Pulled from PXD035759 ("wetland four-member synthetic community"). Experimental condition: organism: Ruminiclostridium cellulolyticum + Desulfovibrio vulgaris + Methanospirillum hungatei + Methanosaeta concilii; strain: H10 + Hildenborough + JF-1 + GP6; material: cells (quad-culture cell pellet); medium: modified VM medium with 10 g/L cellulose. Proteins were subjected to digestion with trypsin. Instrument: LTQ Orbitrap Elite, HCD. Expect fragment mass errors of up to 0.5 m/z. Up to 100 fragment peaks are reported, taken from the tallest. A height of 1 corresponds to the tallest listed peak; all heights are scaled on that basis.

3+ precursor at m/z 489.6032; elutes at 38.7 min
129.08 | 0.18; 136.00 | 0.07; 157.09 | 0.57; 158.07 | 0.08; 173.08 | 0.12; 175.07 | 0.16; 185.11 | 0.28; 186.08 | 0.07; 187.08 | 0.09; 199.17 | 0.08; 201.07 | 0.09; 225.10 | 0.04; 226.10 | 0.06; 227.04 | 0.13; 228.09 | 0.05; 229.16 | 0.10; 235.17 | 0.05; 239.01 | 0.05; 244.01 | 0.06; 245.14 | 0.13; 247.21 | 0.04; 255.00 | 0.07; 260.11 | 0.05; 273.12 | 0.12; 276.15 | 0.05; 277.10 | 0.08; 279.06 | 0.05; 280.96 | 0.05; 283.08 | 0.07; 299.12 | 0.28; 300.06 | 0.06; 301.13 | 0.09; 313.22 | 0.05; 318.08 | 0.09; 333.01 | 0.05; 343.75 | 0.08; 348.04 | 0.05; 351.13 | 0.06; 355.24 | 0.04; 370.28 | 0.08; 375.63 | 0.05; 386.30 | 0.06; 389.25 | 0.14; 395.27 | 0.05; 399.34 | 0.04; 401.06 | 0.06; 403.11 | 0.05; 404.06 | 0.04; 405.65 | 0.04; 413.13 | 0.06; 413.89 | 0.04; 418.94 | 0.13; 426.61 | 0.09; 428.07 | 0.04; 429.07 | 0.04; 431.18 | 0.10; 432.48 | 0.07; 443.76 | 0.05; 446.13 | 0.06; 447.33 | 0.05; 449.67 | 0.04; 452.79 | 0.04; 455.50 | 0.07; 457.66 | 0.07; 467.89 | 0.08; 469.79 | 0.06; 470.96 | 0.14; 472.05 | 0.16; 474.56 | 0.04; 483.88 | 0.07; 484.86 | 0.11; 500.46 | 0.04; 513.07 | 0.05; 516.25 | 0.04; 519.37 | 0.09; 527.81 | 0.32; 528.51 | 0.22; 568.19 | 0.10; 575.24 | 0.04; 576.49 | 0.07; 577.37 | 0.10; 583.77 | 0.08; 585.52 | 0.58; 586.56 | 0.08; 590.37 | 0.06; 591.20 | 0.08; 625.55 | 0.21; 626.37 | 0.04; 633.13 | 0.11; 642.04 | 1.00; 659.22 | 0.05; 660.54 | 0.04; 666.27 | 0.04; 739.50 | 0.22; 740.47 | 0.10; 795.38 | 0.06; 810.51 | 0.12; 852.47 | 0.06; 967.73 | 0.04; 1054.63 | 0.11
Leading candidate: ALLDSDINHVLTR
Match confidence: 0.99
Modified residues: none
Mass error: -0.8 ppm
Intensity explained: 39%
Cleavages seen: 9 of 12
From protein: Acetolactate synthase (Ccel_3437, B8I1U0)
Residues: 35-47
Fragment annotation: 642.04 [y(11)++], 585.52 [y(10)++], 157.09 [a(2)+ or y(1)-H2O+], 527.81 [y(9)++], 185.11 [b(2)+], 739.50 [y(6)+], 625.55 [y(5)+], 175.07 [y(1)+], 389.25 [y(3)+], 1054.63 [y(9)+], 740.47 [y(6)+ 13C], 370.28 [y(6)++], 852.47 [y(7)+], 276.15 [y(2)+], 395.27 [b(4)-H2O+], 626.37 [y(5)+ 13C]